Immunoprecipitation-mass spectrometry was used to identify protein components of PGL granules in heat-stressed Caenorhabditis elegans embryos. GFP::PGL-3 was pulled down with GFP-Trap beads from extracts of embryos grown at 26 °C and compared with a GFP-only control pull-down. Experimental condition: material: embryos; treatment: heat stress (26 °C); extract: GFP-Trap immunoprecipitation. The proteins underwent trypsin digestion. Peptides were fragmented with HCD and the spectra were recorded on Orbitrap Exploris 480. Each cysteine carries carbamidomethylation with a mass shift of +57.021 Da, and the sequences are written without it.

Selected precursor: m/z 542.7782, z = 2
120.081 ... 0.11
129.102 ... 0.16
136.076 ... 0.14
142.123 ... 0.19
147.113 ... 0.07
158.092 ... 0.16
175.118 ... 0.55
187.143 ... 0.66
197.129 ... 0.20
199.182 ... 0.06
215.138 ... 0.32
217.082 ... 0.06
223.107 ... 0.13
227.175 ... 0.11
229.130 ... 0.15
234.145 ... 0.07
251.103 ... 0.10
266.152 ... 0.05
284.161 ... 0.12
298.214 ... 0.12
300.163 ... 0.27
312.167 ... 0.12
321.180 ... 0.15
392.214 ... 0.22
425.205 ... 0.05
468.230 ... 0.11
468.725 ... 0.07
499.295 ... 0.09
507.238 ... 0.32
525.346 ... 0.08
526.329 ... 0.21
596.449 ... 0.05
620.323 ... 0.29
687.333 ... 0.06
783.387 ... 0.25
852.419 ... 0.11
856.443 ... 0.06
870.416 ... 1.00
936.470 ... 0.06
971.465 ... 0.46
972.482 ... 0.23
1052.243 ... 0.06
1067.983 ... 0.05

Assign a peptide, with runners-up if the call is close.
ITSYIDASSK (0.99)

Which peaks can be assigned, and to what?
870.416 [y8], 187.143 [a2], 971.465 [y9], 215.138 [b2], 507.238 [y5], 620.323 [y6], 783.387 [y7], 392.214 [y4], 197.129 [b2-H2O], 129.102 [y1-H2O], 321.180 [y3], 136.076 [imm. Y], 223.107 [SY-CO internal], 284.161 [b3-H2O], 852.419 [y8-H2O], 251.103 [SY internal], 147.113 [y1], 234.145 [y2]

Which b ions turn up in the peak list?
b2.

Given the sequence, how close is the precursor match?
theoretical_mz=542.7797; error=-2.7 ppm.